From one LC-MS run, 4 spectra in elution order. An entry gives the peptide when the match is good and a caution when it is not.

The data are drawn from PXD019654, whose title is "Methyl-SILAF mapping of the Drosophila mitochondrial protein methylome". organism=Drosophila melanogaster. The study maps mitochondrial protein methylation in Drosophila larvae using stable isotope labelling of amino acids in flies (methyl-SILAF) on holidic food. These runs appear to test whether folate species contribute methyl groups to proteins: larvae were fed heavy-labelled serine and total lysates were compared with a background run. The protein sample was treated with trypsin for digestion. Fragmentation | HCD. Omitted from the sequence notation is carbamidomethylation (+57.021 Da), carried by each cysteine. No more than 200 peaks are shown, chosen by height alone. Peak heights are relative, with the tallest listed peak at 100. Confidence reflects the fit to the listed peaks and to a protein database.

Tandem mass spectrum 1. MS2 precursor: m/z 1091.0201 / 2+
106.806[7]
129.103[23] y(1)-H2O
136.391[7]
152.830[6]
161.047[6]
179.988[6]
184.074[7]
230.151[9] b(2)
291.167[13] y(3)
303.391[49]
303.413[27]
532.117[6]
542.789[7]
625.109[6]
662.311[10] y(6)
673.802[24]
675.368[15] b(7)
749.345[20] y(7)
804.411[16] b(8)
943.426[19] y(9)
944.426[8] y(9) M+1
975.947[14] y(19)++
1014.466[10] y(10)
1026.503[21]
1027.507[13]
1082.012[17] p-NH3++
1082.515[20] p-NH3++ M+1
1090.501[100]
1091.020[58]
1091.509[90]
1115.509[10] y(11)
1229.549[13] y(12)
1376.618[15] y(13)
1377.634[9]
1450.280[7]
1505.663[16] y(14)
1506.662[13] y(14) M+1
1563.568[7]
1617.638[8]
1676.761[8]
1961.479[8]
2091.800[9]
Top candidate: TKTSSGIEFNTAGHSNQESGK via the M+1 peak
Assignment confidence: 0.99
Chemical formula: C89H142N28O36 | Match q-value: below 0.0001 | Protein match: Voltage-dependent anion-selective channel (porin, Q94920) | Organism: Drosophila melanogaster | Observed mass: 2180.026 Da (M+1 peak)

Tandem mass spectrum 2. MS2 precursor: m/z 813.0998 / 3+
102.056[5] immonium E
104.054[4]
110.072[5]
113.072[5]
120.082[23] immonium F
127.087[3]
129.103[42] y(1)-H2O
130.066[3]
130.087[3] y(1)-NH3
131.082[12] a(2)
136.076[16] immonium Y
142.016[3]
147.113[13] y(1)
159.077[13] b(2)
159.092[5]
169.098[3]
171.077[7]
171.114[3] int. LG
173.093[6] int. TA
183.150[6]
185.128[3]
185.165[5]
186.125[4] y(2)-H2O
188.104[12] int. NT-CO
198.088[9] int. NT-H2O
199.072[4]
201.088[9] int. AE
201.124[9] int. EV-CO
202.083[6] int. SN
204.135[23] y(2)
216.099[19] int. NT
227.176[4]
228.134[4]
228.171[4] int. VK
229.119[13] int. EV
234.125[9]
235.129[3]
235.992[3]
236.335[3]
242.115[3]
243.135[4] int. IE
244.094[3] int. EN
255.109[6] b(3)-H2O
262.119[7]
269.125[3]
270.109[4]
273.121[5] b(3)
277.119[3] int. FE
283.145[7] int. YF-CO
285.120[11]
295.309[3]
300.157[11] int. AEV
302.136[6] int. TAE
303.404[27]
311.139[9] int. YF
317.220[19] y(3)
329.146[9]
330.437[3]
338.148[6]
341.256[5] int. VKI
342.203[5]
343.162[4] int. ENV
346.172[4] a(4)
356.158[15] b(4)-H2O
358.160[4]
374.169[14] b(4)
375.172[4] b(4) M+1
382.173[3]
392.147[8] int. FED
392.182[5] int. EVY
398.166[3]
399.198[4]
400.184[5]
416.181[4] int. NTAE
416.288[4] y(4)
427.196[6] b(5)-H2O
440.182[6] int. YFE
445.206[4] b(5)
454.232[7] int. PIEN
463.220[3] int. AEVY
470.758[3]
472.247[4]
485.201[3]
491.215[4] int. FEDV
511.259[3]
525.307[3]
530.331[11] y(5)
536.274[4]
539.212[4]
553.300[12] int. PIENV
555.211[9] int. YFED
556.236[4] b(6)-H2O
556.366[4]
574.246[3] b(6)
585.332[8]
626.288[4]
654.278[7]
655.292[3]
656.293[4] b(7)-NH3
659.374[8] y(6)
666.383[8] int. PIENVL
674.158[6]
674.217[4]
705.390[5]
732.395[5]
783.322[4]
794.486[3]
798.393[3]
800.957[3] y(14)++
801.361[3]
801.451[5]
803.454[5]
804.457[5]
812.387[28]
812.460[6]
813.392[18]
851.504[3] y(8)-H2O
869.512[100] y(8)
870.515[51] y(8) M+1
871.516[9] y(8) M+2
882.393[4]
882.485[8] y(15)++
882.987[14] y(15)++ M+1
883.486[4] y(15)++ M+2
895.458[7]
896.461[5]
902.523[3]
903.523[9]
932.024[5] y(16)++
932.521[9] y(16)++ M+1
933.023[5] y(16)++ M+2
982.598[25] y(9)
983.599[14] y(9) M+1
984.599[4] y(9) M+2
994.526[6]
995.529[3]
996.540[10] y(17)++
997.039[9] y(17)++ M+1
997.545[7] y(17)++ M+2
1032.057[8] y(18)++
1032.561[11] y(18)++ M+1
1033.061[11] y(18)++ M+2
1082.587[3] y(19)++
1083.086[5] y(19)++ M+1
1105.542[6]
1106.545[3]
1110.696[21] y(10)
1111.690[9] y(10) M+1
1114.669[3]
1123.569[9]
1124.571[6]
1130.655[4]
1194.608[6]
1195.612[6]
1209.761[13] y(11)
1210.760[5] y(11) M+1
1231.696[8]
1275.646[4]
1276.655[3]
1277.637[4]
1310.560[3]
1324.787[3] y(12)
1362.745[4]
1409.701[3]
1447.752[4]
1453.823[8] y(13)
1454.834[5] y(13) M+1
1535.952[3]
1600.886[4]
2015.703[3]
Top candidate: ASNTAEVYFEDVKIPIENVLGK via the M+1 peak
Assignment confidence: 0.99
Chemical formula: C110H174N26O36 | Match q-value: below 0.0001 | Observed mass: 2436.278 Da (M+1 peak)

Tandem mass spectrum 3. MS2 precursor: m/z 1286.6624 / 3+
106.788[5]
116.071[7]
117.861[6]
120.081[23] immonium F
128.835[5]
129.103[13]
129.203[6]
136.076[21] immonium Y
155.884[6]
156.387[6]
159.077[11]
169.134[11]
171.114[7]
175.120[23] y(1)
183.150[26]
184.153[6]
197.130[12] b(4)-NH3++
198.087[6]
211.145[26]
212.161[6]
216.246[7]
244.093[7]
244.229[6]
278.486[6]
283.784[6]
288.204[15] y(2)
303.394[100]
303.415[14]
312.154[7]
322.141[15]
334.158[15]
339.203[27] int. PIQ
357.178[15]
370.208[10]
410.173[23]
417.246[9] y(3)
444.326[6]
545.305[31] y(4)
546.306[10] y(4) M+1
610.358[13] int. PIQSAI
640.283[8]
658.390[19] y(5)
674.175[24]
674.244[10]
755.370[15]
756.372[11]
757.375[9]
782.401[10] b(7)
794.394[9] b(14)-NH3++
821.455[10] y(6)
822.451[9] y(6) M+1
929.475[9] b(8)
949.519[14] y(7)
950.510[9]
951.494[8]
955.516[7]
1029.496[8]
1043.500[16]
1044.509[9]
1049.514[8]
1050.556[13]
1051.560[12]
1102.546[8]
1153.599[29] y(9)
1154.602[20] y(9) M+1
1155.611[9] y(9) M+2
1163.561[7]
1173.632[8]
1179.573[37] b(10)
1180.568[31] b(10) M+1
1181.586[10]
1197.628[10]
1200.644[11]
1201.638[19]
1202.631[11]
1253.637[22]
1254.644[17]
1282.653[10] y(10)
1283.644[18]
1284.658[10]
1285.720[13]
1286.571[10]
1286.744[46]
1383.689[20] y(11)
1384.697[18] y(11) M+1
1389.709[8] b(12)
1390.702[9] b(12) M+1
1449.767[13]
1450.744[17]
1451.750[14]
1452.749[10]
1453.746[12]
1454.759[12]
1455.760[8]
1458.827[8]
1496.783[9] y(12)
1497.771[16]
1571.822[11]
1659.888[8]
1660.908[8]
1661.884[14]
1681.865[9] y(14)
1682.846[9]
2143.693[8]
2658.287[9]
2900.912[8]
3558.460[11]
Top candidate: KPLAEENFSYPIQSAIIASN[+0.9840]GQLTEGFQYIQELR via the M+2 peak
Assignment confidence: 0.75
Runners-up: KPLAEENFSYPIQSAIIASNGQLTEGFQYIQELR via the M+3 peak (0.10); KPLAEENFSYPIQSAIIASNGQ[+0.9840]LTEGFQYIQELR via the M+2 peak (0.05)
Either deamidation, or the instrument picked a heavier isotope.
Observed mass: 3856.965 Da (M+2 peak)

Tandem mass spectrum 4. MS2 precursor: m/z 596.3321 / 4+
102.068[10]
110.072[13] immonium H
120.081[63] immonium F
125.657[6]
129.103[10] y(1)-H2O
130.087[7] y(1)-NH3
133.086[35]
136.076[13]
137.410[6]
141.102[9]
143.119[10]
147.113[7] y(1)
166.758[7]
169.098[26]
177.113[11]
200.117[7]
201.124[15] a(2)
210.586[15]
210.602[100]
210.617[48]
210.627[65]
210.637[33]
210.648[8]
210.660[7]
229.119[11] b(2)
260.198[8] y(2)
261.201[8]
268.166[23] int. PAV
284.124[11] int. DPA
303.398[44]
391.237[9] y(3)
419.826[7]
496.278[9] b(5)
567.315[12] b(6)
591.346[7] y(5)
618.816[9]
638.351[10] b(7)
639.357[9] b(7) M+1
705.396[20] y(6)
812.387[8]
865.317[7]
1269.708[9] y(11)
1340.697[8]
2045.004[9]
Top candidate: IDPAVAAFVDIHNTLVNSLMIK via the M+1 peak
Assignment confidence: 0.90
Chemical formula: C108H177N27O31S | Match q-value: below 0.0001 | Observed mass: 2381.299 Da (M+1 peak)